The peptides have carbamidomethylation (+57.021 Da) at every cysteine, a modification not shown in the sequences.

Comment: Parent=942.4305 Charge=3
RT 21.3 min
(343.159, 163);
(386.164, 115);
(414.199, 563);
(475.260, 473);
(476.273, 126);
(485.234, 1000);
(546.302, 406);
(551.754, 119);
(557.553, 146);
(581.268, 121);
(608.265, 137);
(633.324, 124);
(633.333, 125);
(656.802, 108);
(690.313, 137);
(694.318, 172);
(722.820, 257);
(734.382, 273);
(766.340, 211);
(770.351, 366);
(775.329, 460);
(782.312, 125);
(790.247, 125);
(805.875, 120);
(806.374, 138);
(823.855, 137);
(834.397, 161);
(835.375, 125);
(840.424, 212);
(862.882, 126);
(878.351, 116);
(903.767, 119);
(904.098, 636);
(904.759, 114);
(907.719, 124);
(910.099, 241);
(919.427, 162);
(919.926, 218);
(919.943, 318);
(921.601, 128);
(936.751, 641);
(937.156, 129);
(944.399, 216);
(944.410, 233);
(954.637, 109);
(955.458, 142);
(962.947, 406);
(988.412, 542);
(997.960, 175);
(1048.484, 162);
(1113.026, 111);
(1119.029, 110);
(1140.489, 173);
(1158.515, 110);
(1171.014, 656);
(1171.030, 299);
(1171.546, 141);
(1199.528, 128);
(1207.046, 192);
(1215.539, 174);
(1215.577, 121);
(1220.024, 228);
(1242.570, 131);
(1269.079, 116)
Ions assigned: 343.16 [b3+], 414.20 [b4+], 475.26 [y4+], 485.23 [b5+], 546.30 [y5+], 608.27 [y12++], 633.33 [y6+], 694.32 [y14++], 722.82 [y15++], 734.38 [y7+], 766.34 [y16++], 770.35 [b15++], 805.88 [b16++], 806.37 [b16++ isotope], 823.86 [y17++], 862.88 [b18++], 919.43 [b19++], 919.93 [b19++ isotope], 936.75 [p-NH3+++], 962.95 [b20++], 988.41 [y9+], 1140.49 [b23++], 1158.52 [y11+], 1171.01 [y23++], 1215.54 [y12+], 1269.08 [b26++]
Proposed peptides: {"VNEAAPEKPQDDSGTAGGISS[Phospho]TSASVNR": "likely, 75%", "VNEAAPEKPQDDSGTAGGIS[Phospho]STSASVNR": "unlikely, 25%"}
The site of the modification is ambiguous.
Protein's organism: Homo sapiens; Precursor neutral mass: 2824.270 Da

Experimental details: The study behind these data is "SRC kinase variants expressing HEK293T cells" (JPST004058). The origin of the sample is Homo sapiens. Sample conditions: strain: HEK293T; material: cell lysate; extract: TiO2 phosphopeptide enrichment. Proteolysis: trypsin.